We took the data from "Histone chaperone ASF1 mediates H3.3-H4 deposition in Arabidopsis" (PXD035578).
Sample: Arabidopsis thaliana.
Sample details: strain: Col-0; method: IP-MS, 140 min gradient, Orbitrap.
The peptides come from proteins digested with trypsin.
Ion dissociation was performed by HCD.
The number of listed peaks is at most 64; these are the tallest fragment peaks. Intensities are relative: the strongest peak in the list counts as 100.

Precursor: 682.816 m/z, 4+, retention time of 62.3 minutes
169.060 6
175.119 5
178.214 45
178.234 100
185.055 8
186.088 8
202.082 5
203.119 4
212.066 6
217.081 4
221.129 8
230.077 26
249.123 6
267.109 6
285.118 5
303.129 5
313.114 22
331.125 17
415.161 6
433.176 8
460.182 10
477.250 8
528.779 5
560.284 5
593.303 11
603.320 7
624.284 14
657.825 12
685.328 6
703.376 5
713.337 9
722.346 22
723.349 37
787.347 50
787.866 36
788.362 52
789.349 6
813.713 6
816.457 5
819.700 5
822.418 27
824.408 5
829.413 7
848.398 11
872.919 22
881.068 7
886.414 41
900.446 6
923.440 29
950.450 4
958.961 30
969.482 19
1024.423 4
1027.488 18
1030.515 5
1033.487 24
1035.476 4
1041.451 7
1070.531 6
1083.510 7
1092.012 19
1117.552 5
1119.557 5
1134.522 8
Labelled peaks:
175.119 → y1 +R
603.320 → y5
829.413 → y7 +PE
900.446 → y8 +A
528.779 → y9 2+ +R
593.303 → y10 2+ +E
657.825 → y11 2+ +E
722.346 → y12 2+ +E
787.866 → y13 2+ +M
872.919 → y15 2+ +GI
923.440 → y16 2+ +T
958.961 → y17 2+ +A
1027.488 → y18 2+ +H
685.328 → y18 3+
1092.012 → y19 2+ +E
848.398 → y22 3+ +SC(cam)I
886.414 → y23 3+ +N
186.088 → b2 +AN
1041.451 → b10
713.337 → y12-H2O 2+
950.450 → y17-NH3 2+
169.060 → b2-NH3
1024.423 → b10-NH3
788.362 → y13 2+ isotope
Possible peptides:
- ANSC(cam)IEHATGIMEEERAPENLSNR [0.99]
Mods: carbamidomethylation on C4 | Elemental formula: C109H178N36O42S2 | Monoisotopic mass: 2727.2341 Da | Share of listed intensity explained: 41% | Backbone bonds with an ion: 17 of 23 | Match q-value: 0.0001 | Neutral mass: 2727.235 Da | Order taken from the database: S3-I5, P18-E19, N20-N23
Probable second peptide in the scan: DNTFVYM(ox)C(cam)GLK (2+, m/z 682.30): b2 230.077, b3 331.125, y4 477.250, y5 624.284, y6 787.347, y8 1033.487